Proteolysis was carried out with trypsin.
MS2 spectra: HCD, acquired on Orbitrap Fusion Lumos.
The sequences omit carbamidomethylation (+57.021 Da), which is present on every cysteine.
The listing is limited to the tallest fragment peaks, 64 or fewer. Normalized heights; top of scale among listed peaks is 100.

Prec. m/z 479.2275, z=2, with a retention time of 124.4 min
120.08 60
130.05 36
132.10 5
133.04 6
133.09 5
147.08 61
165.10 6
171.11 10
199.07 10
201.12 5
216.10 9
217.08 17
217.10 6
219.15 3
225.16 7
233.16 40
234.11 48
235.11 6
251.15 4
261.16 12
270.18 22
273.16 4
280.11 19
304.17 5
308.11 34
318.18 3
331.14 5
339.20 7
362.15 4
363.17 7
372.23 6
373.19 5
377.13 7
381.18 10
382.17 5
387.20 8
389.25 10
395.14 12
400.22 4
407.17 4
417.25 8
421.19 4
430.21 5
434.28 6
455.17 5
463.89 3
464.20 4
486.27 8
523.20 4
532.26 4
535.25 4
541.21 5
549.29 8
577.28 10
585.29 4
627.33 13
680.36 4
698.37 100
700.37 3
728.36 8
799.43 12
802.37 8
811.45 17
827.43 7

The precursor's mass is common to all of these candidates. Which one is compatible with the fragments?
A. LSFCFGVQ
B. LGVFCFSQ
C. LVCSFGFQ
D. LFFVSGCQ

B. Series b and y, matched ions: 2 for A, 8 for B, 2 for C and 2 for D.

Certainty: near certain, 99%
Fragment annotation:
* 147.08 = y_1
* 120.08 = imm(F)
* 234.11 = y_2
* 130.05 = y_1-NH3
* 270.18 = b_3
* 217.08 = y_2-NH3
* 395.14 = internal CFS
* 389.25 = a_4
* 577.28 = b_5
* 171.11 = b_2
* 381.18 = y_3
* 216.10 = y_2-H2O
* 417.25 = b_4
* 549.29 = a_5
* 377.13 = internal CFS-H2O
* 363.17 = y_3-H2O
* 133.04 = imm(C(cam))
* 304.17 = internal GVF
* 541.21 = y_4
* 455.17 = internal FCF
* 464.20 = internal GVFC
* 523.20 = y_4-H2O
* 407.17 = internal VFC